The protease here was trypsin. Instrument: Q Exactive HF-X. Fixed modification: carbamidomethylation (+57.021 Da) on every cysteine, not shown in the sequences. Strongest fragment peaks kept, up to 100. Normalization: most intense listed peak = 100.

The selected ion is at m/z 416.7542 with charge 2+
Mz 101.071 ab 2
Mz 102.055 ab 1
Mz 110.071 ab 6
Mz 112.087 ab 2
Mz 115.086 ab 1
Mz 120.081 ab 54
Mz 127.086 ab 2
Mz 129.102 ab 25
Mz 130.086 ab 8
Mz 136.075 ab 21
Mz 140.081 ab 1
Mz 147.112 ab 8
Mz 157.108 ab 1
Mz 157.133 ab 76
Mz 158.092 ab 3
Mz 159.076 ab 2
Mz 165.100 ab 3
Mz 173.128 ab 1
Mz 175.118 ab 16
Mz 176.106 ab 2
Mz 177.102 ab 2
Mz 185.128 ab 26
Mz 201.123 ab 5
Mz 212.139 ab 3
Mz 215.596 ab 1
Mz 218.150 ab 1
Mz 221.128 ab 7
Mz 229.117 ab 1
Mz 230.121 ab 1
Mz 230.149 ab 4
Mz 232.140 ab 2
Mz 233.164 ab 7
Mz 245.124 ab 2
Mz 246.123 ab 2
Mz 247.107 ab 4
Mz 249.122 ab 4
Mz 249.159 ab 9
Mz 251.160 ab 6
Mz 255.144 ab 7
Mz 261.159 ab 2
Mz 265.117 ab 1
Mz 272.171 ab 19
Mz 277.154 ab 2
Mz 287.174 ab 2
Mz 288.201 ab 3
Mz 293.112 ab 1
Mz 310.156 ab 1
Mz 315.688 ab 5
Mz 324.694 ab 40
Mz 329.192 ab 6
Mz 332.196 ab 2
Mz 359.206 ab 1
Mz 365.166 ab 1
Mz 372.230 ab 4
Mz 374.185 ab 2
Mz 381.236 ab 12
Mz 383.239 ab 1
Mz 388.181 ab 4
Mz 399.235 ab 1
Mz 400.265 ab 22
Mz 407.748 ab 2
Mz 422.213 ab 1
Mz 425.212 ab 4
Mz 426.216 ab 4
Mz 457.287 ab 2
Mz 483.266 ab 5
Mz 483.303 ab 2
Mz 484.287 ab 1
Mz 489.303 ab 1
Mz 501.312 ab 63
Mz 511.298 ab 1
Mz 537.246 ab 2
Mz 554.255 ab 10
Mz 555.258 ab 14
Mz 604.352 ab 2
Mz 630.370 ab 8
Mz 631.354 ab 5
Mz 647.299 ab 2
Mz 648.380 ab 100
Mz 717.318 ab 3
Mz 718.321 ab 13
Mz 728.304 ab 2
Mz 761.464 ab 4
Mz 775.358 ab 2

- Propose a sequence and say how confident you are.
  ALFTKPR (prob. 0.99)

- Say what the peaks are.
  {"y1": 175.118, "y2": 272.171, "y3": 400.265, "y4": 501.312, "y4++": 251.160, "y5": 648.380, "y5++": 324.694, "y6": 761.464, "y6++": 381.236, "b2": 185.128, "b3": 332.196, "y1-H2O": 157.108, "y1-NH3": 158.092, "y2-NH3": 255.144, "y3-NH3": 383.239, "y4-H2O": 483.303, "y4-NH3": 484.287, "y5-H2O": 630.370, "y5-NH3": 631.354, "y5-H2O++": 315.688, "y6-H2O++": 372.230, "a2": 157.133, "prec-H2O++": 407.748, "internal-TK-H2O": 212.139, "internal-FT-CO": 221.128, "internal-TK": 230.149, "internal-LF-CO": 233.164, "internal-FT": 249.122, "internal-LF": 261.159, "R-NH3 immonium": 112.087, "F immonium": 120.081}